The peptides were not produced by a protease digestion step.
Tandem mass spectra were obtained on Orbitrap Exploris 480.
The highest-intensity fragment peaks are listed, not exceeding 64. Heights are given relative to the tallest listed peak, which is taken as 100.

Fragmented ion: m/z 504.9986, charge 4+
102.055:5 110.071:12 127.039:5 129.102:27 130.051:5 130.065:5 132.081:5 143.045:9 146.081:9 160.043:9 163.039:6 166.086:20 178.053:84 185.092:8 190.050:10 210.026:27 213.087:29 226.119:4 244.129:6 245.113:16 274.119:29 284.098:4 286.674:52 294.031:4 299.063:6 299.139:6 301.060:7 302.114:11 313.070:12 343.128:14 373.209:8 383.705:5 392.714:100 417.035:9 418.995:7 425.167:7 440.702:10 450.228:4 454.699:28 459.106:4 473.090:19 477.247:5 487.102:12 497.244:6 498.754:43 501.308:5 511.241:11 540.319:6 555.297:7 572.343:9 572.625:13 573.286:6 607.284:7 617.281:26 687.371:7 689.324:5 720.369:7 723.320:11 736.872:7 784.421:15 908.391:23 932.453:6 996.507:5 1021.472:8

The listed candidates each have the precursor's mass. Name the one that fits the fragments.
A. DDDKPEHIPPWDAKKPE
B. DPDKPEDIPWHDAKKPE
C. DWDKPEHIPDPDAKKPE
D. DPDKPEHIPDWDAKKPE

DWDKPEHIPDPDAKKPE, labeled C.

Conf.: 0.99
Labelled peaks: E immonium 102.06, H immonium 110.07, y_1-H2O 130.05, int. PD-CO 185.09, int. PD 213.09, int. DK 244.13, y_2 245.11, a_2 274.12, y_5++ 286.67, b_2 302.11, y_3 373.21, y_7-H2O++ 383.71, y_7++ 392.71, int. PDPD 425.17, y_8++ 450.23, b_7++ 454.70, int. PEHI 477.25, y_9++ 498.75, y_4 501.31, b_8++ 511.24, y_10++ 555.30, y_5 572.34, y_15+++ 572.63, b_10++ 617.28, y_6 687.37, int. PEHIPD 689.32, b_12++ 723.32, y_13++ 736.87, y_7 784.42, b_7 908.39, y_9 996.51, b_8 1021.47